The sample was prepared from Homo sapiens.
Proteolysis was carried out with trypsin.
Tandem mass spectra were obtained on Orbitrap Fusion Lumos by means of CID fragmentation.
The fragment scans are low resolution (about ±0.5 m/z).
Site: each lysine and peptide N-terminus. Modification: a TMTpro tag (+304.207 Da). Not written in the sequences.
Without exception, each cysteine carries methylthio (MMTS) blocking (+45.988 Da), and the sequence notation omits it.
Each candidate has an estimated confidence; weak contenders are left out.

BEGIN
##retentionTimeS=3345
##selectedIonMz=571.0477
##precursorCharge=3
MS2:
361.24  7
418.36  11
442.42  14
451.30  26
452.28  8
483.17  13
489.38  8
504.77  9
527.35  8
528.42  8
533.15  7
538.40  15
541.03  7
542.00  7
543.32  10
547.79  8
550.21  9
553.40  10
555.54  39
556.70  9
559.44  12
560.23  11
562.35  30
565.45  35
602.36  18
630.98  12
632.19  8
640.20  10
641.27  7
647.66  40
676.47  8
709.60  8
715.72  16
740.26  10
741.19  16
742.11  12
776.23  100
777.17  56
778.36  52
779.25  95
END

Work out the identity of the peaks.
418.36 b1, 442.42 y2(2+), 451.30 y1, 452.28 y1+i, 489.38 b2, 555.54 y4(2+), 565.45 prec-H2O(3+), 602.36 b3, 630.98 b6(2+), 647.66 y6(2+)

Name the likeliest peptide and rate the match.
IALPEKK
Chance of being right: 0.95

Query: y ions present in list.
y1, y2, y4 and y6.